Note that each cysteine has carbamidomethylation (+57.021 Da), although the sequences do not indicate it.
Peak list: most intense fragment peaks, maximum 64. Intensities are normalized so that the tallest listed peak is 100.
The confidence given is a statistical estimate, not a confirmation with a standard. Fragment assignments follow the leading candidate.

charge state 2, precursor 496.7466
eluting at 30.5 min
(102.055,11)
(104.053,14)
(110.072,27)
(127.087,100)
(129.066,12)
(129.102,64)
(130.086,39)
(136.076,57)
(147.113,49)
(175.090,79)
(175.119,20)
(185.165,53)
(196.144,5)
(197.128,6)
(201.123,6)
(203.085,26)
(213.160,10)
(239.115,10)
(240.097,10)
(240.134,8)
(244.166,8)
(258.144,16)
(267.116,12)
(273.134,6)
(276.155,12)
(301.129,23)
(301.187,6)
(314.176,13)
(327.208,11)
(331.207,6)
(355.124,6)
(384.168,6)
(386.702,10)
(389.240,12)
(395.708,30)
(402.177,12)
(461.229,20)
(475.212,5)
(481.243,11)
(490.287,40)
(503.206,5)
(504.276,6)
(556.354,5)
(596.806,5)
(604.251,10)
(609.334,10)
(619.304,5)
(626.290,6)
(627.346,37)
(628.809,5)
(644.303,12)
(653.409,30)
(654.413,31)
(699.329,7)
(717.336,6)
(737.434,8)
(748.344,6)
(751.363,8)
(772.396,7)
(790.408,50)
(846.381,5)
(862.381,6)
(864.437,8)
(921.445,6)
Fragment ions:
147.113  y1 +K
276.155  y2 +E
389.240  y3 +L
490.287  y4 +T
627.346  y5 +H
314.176  y5^2
790.408  y6 +Y
395.708  y6^2
921.445  y7 +M
461.229  y7^2
203.085  b2 +AM
503.206  b4 +YH
604.251  b5 +T
717.336  b6 +L
846.381  b7 +E
129.102  y1-H2O
130.086  y1-NH3
258.144  y2-H2O
609.334  y5-H2O
772.396  y6-H2O
386.702  y6-H2O^2
699.329  b6-H2O
175.090  a2
475.212  a4
239.115  internal-HT
273.134  internal-YH-CO
301.129  internal-YH
384.168  internal-YHT-H2O
402.177  internal-YHT
481.243  internal-HTLE
102.055  imm. E
104.053  imm. M
110.072  imm. H
136.076  imm. Y
Putative peptide: AMYHTLEK (prob. 0.99)
PTMs: none; Elemental formula: C44H69N11O13S; Monoisotopic mass: 991.4797 Da; Precursor error: -1.1 ppm; Intensity explained: 64%; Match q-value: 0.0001; Source protein: DNA (cytosine-5)-methyltransferase 3B (Dnmt3b, O88509); Location: 308-315; Neutral mass: 991.479 Da; Residues whose order the peaks leave open: none

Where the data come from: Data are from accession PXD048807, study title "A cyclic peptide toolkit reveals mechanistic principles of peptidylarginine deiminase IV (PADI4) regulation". Species of origin: Mus musculus. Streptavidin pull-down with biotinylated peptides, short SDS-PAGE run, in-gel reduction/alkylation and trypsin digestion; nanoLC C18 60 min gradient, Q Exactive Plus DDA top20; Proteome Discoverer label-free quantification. Sample conditions: strain: E14 mouse embryonic stem cells; material: cell lysate; genotype: stable expression of human PADI4; extract: cyclic peptide pull-down. Digestion: trypsin. The technique used to fragment the peptides was HCD.